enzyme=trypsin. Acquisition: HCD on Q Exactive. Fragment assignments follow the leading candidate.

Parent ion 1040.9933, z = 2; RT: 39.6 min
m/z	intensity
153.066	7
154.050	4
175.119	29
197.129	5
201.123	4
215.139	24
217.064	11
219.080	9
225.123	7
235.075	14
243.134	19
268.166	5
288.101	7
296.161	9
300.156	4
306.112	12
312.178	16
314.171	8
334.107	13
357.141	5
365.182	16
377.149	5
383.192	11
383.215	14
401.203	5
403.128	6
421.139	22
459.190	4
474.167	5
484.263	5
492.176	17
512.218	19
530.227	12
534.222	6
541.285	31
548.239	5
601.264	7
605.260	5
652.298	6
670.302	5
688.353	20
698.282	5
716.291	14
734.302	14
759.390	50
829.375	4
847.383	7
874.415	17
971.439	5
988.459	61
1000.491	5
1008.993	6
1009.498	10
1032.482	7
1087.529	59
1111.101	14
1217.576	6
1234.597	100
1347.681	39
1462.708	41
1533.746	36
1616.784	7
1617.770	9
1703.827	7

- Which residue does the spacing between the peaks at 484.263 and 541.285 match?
  It works out to 57.022, which fits glycine (G) (residue mass 57.021).

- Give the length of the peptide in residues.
  Peptide length = 19 residues.

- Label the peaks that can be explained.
  175.119 y1+ +R, 312.178 y2+ +H, 383.215 y3+ +A, 484.263 y4+ +T, 541.285 y5+ +G, 688.353 y6+ +F, 759.390 y7+ +A, 874.415 y8+ +D, 988.459 y9+ +N, 1087.529 y10+ +V, 1234.597 y11+ +F, 1347.681 y12+ +I, 1462.708 y13+ +D, 1533.746 y14+ +A, 243.134 b2+ +EL, 314.171 b3+ +A, 401.203 b4+ +S, 548.239 b5+ +M[+15.9949], 734.302 b7+ +AD, 847.383 b8+ +I, 971.439 y9-NH3+, 1217.576 y11-NH3+, 1616.784 y15-CH4SO+, 225.123 b2-H2O+, 296.161 b3-H2O+, 383.192 b4-H2O+, 530.227 b5-H2O+, 601.264 b6-H2O+, 670.302 b7-CH4SO+, 716.291 b7-H2O+, 829.375 b8-H2O+, 215.139 a2+, 1008.993 prec-CH4SO++, 1032.482 prec-NH3++, 217.064 int SM[+15.9949]-H2O, 219.080 int M[+15.9949]A, 235.075 int SM[+15.9949], 288.101 int ASM[+15.9949]-H2O, 300.156 int ADI, 306.112 int ASM[+15.9949], 334.107 int M[+15.9949]AD, 377.149 int ASM[+15.9949]A, 421.139 int SM[+15.9949]AD, 1009.498 prec-CH4SO++ iso1

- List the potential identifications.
  1) ELASM[+15.9949]ADIFVNDAFGTAHR (0.99)

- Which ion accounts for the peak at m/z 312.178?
  The ion at m/z 312.178 is y2+, corresponding to the last 2 residues (HR), charge 1+.

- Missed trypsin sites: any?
  None.

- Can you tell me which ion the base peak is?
  It is y11+ at m/z 1234.597: the last 11 residues (FVNDAFGTAHR), charge 1+.

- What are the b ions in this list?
  b2, b3, b4, b5, b7 and b8.